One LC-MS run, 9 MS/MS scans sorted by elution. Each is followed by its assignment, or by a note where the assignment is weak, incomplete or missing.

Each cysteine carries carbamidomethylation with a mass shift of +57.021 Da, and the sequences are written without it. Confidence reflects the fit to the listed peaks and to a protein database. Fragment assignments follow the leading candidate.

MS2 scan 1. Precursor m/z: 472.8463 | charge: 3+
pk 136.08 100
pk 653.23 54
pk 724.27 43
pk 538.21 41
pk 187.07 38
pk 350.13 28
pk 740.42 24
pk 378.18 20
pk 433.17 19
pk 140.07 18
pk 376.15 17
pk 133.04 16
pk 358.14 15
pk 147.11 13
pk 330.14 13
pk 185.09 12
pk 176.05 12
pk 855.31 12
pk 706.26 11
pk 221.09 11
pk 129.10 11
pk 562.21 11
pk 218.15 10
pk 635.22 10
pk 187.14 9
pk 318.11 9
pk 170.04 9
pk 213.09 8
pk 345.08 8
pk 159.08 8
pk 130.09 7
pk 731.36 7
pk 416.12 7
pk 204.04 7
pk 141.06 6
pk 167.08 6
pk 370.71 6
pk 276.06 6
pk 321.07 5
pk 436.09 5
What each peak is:
ion	m/z
y1-H2O	129.10
y1-NH3	130.09
Imm-C(cam)	133.04
Imm-Y	136.08
y1	147.11
internal GE-CO	159.08
a2	185.09
internal GE	187.07
b2	213.09
y2	218.15
internal YG	221.09
internal DC	276.06
internal GEM	318.11
internal CC	321.07
internal YGE	350.13
b3-H2O	358.14
b3	376.15
y3	378.18
b4	433.17
internal DCC	436.09
y4	538.21
b5	562.21
y5-H2O	635.22
y5	653.23
y6-H2O	706.26
y6	724.27
y7	855.31
ID: ET(-18.01)YGEMADCCAK, probability 0.45; alternatively E(-18.01)TYGEMADCCAK, probability 0.25; alternatively ETYGE(-18.01)MADCCAK, probability 0.20
Precursor neutral mass: 1415.517 Da

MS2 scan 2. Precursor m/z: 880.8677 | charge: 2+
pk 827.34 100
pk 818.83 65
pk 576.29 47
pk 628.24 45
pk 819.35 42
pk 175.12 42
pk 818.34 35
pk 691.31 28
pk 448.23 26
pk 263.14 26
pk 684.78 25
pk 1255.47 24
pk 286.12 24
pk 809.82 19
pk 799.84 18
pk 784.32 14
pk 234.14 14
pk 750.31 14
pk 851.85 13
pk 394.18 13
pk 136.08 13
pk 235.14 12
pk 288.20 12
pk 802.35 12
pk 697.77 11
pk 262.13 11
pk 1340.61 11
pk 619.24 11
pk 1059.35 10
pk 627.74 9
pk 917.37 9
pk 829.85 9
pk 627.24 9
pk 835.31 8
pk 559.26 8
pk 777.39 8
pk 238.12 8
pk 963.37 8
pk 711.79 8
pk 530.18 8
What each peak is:
ion	m/z
Imm-Y	136.08
y1	175.12
a2	235.14
b2	263.14
y2	288.20
b3	394.18
y3	448.23
y4-NH3	559.26
y4	576.29
y10 2+	627.74
y5	691.31
y6-NH3	802.35
ID: YVMLPVADQDQCIR with an iron(III) ion in place of three protons (+52.911 Da) (unlocalised), probability 0.90
Precursor neutral mass: 1759.721 Da

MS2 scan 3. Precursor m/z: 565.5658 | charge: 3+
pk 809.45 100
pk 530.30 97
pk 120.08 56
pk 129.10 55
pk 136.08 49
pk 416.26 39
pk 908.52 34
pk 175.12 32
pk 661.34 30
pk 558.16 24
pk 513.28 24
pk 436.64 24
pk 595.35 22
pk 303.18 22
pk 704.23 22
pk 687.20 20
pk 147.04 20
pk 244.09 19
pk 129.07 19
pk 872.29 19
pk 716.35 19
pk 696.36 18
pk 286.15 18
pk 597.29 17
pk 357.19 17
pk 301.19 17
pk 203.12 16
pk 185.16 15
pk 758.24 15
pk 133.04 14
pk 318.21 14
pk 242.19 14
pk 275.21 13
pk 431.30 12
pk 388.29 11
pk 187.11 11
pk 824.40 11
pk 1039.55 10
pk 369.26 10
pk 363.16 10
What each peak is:
ion	m/z
Imm-F	120.08
b2	129.07
Imm-Y	136.08
y1	175.12
b3	244.09
y2-NH3	286.15
y2	303.18
y3	416.26
y4-NH3	513.28
y4	530.30
y5	661.34
y6	824.40
ID: AGDFLEANYMNLQR plus an iron(III) ion in place of three protons (+52.911 Da), site not determined, probability 0.90
Precursor neutral mass: 1693.676 Da

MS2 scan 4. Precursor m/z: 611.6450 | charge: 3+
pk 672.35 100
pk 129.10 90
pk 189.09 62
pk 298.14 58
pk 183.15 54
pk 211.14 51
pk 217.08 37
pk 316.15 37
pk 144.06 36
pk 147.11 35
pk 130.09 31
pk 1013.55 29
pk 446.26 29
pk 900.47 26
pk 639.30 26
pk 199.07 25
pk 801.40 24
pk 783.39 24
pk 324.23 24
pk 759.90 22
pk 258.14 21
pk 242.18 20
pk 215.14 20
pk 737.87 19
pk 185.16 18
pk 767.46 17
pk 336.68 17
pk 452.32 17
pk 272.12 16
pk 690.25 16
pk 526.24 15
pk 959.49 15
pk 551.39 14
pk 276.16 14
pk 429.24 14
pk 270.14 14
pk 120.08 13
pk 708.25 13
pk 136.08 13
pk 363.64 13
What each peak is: no ion series assigned
ID: unidentified
Precursor neutral mass: 1831.913 Da

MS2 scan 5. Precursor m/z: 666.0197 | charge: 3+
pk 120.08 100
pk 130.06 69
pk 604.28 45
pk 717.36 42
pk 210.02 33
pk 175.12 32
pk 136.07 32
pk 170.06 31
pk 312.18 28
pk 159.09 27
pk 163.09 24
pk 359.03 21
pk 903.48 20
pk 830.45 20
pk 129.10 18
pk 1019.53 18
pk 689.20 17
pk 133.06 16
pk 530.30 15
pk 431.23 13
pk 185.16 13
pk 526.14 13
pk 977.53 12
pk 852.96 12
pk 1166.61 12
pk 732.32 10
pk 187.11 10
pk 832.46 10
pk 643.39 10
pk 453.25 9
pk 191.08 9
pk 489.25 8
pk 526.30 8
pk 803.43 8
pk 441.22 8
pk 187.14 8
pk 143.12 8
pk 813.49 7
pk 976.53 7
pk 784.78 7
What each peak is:
ion	m/z
Imm-F	120.08
Imm-Y	136.07
a1	163.09
y1	175.12
b1	191.08
y2	312.18
y3	441.22
y4	604.28
y5	717.36
y12 2+	803.43
y6	830.45
y13 2+	852.96
y14 2+	903.48
y7	977.53
b8	1019.53
ID: (+43.01)-FTVDRPFLFLIYEHR, probability 0.90
Elemental formula: C96H138N24O23 | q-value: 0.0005 | Precursor neutral mass: 1995.037 Da | Residues the ladder does not order: D4-L8

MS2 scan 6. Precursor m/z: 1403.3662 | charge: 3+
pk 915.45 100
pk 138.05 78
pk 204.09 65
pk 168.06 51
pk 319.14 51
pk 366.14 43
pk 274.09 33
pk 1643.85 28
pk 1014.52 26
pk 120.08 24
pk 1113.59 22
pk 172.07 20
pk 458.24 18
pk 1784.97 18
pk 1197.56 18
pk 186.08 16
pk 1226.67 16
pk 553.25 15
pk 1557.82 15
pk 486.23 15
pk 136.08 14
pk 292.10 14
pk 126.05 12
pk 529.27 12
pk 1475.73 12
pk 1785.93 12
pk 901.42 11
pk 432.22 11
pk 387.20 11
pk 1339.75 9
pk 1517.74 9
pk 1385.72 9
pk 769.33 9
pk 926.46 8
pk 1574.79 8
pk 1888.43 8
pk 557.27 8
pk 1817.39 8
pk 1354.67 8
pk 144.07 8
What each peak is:
ion	m/z
Imm-F	120.08
Imm-Y	136.08
b2	172.07
b3	319.14
b4	432.22
b5-NH3	486.23
y5	553.25
b6-NH3	557.27
y8	915.45
y9	1014.52
y10	1113.59
y11	1226.67
y12	1339.75
y14	1557.82
y17	1784.97
ID: GNFLAANDQELDCDILQLEYVGGISMLIVVPHKMSGMK picked at isotope +2, probability 0.70; alternatively GNFLAAN(+0.98)DQELDCDILQLEYVGGISMLIVVPHKMSGMK picked at isotope +1, probability 0.10; alternatively GNFLAANDQELDCDILQ(+0.98)LEYVGGISMLIVVPHKMSGMK picked at isotope +1, probability 0.05
Precursor neutral mass: 4207.077 Da (M+2 peak)

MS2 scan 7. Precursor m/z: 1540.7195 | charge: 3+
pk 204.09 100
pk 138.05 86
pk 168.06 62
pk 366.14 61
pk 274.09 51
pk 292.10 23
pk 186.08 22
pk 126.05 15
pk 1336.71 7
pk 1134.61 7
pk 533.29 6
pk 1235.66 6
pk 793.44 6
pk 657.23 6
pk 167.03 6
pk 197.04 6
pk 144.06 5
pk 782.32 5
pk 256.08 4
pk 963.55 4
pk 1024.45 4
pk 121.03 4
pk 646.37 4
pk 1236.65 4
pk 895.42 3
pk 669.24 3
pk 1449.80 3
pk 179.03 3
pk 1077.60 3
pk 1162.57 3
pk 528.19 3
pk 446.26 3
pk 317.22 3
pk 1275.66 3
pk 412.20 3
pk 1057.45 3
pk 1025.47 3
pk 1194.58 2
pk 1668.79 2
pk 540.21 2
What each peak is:
ion	m/z
b9	1057.45
y10	1162.57
y11	1275.66
ID: DGECPWQALLINEENEGFCGGTILSEFYILTAAHCLYQAK picked at isotope +2, probability 0.60
Precursor neutral mass: 4619.137 Da (M+2 peak)

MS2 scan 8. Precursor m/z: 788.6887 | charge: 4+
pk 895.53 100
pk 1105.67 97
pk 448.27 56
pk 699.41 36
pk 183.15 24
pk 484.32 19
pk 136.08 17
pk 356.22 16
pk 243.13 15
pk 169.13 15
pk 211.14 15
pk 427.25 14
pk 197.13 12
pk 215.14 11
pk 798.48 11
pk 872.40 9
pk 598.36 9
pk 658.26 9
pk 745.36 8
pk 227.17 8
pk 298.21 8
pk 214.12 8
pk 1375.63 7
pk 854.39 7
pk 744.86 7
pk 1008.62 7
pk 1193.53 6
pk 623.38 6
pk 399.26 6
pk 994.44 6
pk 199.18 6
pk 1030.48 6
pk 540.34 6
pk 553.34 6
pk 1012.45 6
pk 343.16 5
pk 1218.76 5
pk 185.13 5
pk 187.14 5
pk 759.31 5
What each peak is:
ion	m/z
Imm-Y	136.08
internal PV-CO	169.13
internal IP-CO	183.15
internal IA	185.13
internal TL-CO	187.14
internal PV	197.13
internal LL-CO	199.18
internal IP	211.14
b3	214.12
internal TL	215.14
internal LL	227.17
internal LE	243.13
internal IAL	298.21
b4	343.16
internal LLE	356.22
internal TIAL	399.26
internal ALLE	427.25
y8 2+	448.27
y4	484.32
y10 2+	553.34
y5	598.36
b7	658.26
y6	699.41
b8	759.31
y7	798.48
b9-H2O	854.39
b9	872.40
y8	895.53
y9	1008.62
b11-H2O	1012.45
y10	1105.67
b12	1193.53
y11	1218.76
b14-H2O	1375.63
ID: GGVEDEATLSAYVTIALLEIPLPVTNPIVR picked at isotope +1, probability 0.99
Elemental formula: C143H236N34O45 | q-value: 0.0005 | Precursor neutral mass: 3150.726 Da (M+1 peak) | Residues the ladder does not order: G1-V3, D5-A7, S10-Y12, V13-E19, P27-R30

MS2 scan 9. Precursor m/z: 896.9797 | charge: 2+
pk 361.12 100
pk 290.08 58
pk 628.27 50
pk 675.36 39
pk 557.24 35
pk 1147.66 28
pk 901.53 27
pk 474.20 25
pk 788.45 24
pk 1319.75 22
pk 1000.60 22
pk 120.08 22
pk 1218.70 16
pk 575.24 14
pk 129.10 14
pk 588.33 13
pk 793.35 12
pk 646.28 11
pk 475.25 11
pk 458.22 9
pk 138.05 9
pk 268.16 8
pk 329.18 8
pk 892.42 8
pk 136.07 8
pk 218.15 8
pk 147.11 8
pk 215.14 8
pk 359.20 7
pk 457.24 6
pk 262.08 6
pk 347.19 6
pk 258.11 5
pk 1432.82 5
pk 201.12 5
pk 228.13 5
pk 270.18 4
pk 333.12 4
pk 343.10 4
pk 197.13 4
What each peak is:
ion	m/z
Imm-F	120.08
y1-H2O	129.10
y1	147.11
internal LT-H2O	197.13
y2-NH3	201.12
internal LT	215.14
y2	218.15
internal QE	258.11
a2	262.08
b2	290.08
y3-H2O	329.18
a3	333.12
b3-H2O	343.10
y3	347.19
b3	361.12
y4-H2O	457.24
y4-NH3	458.22
b4	474.20
y4	475.25
b5-H2O	557.24
b5	575.24
y5	588.33
b6-H2O	628.27
b6	646.28
y6	675.36
y7	788.45
b7	793.35
b8	892.42
y8	901.53
y9	1000.60
y10	1147.66
y11	1218.70
y12	1319.75
y13	1432.82
ID: (+43.01)-DMALTAFVLISLQEAK, probability 0.90
Elemental formula: C80H133N19O25S | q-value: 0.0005 | Precursor neutral mass: 1791.945 Da | Residues the ladder does not order: D1-M2

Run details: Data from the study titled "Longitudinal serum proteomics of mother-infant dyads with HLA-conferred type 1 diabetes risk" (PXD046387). Organism of origin: Homo sapiens. The protease here was trypsin. Fragmentation: HCD; instrument: Q Exactive HF.